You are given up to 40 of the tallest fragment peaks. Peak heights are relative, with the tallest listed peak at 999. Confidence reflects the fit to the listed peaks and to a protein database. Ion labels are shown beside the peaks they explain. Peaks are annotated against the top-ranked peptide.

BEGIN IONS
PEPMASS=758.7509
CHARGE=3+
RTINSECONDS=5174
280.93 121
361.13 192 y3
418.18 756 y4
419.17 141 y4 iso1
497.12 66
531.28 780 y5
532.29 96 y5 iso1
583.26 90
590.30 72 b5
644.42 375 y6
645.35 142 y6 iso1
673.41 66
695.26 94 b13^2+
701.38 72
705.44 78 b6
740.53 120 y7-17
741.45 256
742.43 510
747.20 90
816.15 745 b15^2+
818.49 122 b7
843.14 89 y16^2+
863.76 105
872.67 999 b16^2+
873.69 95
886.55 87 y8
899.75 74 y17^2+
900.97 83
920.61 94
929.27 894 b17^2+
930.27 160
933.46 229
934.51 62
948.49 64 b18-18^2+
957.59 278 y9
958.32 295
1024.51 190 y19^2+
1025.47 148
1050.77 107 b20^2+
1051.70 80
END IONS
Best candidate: ILSYIDIGKQEGAELLIGGER, 0.99
Elemental formula: C101H168N26O33 | Monoisotopic mass: 2273.2267 Da | Mass error: +1.8 ppm | From protein: Putative aldehyde dehydrogenase AldA (HNR31_001308, A0A7W0BY09) | Species: Thermaerobacillus caldiproteolyticus | Observed mass: 2273.231 Da

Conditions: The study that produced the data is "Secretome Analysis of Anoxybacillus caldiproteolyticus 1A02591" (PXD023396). Sampled organism(s): Thermaerobacillus caldiproteolyticus. Sample details: strain: 1A02591; material: culture supernatant (secretome); medium: casein medium (0.3% casein, 0.2% yeast extract, artificial seawater, pH 7.5); time: 12 h growth at 55°C; extract: TCA/acetone precipitated proteins, trypsin digest; genome: JAEILW000000000. Digest: trypsin. Which instrument and fragmentation? LTQ Orbitrap Elite and CID. Low-resolution MS/MS; allow 0.5 m/z on fragment masses.